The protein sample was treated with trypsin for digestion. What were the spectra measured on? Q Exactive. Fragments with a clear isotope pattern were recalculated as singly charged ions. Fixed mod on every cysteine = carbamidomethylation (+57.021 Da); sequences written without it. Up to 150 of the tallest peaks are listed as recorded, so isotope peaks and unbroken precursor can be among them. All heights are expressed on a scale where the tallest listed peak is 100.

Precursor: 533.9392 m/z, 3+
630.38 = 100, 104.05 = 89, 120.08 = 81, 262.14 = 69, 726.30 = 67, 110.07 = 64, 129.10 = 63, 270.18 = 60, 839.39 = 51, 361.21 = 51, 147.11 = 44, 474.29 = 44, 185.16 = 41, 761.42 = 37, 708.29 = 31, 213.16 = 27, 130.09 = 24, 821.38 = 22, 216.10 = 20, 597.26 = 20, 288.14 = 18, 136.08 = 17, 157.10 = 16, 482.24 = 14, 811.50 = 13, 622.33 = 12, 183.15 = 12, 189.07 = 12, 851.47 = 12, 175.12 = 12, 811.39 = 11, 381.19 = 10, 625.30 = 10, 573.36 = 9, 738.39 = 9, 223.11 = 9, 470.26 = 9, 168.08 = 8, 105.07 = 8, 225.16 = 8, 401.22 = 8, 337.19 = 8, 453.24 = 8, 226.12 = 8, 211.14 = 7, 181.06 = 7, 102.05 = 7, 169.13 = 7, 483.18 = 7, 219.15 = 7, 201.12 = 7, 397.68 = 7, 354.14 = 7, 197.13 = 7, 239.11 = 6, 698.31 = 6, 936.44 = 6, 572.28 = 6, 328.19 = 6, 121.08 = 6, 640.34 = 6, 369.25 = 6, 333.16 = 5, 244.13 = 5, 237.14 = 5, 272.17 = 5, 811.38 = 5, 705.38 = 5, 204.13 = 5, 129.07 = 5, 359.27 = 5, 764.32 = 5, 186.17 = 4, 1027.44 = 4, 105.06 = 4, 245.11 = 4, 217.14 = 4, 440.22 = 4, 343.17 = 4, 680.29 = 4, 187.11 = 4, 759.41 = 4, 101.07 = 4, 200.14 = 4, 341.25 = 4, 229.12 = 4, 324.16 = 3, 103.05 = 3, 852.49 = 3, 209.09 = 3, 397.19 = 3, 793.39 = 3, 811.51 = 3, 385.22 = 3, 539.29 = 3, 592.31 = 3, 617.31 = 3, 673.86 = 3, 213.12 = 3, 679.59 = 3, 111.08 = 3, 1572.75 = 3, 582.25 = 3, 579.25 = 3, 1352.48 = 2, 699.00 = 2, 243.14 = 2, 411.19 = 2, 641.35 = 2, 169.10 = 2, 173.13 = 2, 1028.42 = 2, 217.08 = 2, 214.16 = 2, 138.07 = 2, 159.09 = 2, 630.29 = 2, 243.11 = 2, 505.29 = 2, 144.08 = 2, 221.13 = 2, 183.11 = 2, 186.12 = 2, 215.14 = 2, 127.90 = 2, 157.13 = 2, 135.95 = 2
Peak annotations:
- 147.11: y1
- 262.14: y2
- 361.21: y3
- 474.29: y4
- 573.36: y5
- 630.38: y6
- 761.42: y7
- 244.13: b3
- 381.19: b4
- 482.24: b5
- 597.26: b6
- 726.30: b7
- 839.39: b8
- 1027.44: b10
- 129.10: y1-H2O
- 130.09: y1-NH3
- 245.11: y2-NH3
- 226.12: b3-H2O
- 579.25: b6-H2O
- 708.29: b7-H2O
- 821.38: b8-H2O
- 411.19: b8-H2O²⁺
- 698.31: a7
- 811.39: a8
- 157.10: internal GV
- 169.10: internal SV-H2O
- 185.16: internal VL-CO
- 187.11: internal SV
- 189.07: internal MG
- 213.16: internal VL
- 215.14: internal EL-CO
- 217.08: internal TD
- 237.14: internal VH
- 239.11: internal HT
- 243.14: internal EL
- 270.18: internal GVL
- 288.14: internal MGV
- 328.19: internal LVD
- 354.14: internal HTD
- 369.25: internal GVLV
- 401.22: internal LMGV
- 483.18: internal HTDE
- 102.05: imm. E
- 104.05: imm. M
- 110.07: imm. H
- 105.06: imm. M+i
- 111.08: imm. H+i
- 186.17: internal VL-CO+i
- 214.16: internal VL+i
Candidates: {"GSVHTDELMGVLVDK": "99%"}
Formula: C68H114N18O24S
Mass error: -1.0 ppm
Bond coverage: 12 of 14
Order not fixed by the main ion series: G1-V3